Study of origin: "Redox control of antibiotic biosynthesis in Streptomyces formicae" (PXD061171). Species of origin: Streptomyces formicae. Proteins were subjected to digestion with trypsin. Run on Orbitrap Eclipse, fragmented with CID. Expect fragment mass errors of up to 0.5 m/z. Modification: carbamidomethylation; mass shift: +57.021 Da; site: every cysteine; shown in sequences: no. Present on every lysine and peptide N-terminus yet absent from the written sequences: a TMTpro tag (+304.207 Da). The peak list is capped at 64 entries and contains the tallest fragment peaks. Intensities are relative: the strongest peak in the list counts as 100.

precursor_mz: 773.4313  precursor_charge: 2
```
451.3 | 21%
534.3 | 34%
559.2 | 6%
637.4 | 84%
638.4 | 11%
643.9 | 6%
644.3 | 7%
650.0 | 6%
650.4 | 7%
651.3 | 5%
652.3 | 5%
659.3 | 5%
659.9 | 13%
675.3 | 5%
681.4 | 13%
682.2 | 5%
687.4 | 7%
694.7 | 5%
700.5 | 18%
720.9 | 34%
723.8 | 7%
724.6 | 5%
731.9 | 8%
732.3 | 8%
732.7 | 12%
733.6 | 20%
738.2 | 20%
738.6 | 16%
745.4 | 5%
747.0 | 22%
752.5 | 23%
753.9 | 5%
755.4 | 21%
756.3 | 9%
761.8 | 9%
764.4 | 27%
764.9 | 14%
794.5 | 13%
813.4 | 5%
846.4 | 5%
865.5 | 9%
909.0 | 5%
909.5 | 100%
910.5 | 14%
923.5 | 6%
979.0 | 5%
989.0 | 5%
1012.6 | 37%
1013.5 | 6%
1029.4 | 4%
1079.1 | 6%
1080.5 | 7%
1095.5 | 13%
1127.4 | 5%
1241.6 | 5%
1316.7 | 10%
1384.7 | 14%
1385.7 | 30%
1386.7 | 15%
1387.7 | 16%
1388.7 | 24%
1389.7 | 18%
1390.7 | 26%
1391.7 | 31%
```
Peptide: NDFLDWK (99%)
Mods: only the fixed ones | Formula: C60[13C]14H110N12[15N]4O19 | Calculated mass: 1544.8484 Da | Mass error: -0.2 ppm | Backbone bonds with an ion: 5 of 6 | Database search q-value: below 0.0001 | Neutral mass: 1544.848 Da
Assigned peaks: y1 = 451.3; b2 = 534.3; y2 = 637.4; y2 M+1 = 638.4; b3 = 681.4; y3 = 752.5; prec-H2O++ = 764.4; b4 = 794.5; y4 = 865.5; b5 = 909.5; b5 M+1 = 910.5; y5 = 1012.6; y5 M+1 = 1013.5; b6 = 1095.5